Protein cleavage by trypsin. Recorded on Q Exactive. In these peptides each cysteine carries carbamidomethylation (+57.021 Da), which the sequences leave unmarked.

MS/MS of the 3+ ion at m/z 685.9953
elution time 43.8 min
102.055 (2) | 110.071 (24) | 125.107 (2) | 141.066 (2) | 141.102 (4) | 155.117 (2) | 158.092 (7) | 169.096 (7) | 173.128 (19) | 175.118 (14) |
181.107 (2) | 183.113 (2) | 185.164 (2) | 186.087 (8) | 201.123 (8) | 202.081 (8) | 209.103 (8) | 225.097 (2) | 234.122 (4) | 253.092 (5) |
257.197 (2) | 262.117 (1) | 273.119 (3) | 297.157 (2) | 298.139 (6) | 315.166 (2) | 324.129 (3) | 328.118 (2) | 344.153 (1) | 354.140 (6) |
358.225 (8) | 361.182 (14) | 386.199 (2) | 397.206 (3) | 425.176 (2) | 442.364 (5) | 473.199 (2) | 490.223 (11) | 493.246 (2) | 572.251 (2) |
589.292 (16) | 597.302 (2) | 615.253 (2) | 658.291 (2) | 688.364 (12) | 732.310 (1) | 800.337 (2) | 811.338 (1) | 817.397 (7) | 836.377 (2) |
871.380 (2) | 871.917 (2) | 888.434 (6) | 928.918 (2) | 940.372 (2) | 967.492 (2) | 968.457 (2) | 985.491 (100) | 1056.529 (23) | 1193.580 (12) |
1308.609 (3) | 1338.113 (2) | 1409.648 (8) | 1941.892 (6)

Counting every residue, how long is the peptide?
19 amino acid residues.

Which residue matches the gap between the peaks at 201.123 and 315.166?
Observed 114.043, residue mass 114.043, matched to asparagine (N).

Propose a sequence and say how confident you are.
LSNANFTDHAPAEVVEGER
Certainty: 99%

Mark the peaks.
y9	985.491
imm(H)	110.071
y10	1056.529
a2	173.128
y5	589.292
y3	361.182
y1	175.118
y6	688.364
y11	1193.580
y4	490.223
internal HA	209.103
internal NA	186.087
internal SN	202.081
b2	201.123
y13	1409.648
y7	817.397
y1-NH3	158.092
internal AP	169.096
y8	888.434
b3-NH3	298.139
internal TDH	354.140
internal DH	253.092
internal AP-CO	141.102
internal NF-CO	234.122
y12	1308.609
internal SNA	273.119
internal DHA	324.129
internal PAEV	397.206
internal DH-CO	225.097
b3	315.166
y11++	597.302
b2-H2O	183.113
y9++	493.246
internal HA-CO	181.107
b4	386.199
y4-NH3	473.199
b3-H2O	297.157
internal TDHA	425.176
y9-H2O	967.492
imm(E)	102.055
y9-NH3	968.457
internal NF	262.117
y3-NH3	344.153

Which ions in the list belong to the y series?
y1, y3, y4, y5, y6, y7, y8, y9, y10, y11, y12 and y13.

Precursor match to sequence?
The mass error is -0.8 ppm, as the calculated m/z is 685.9959.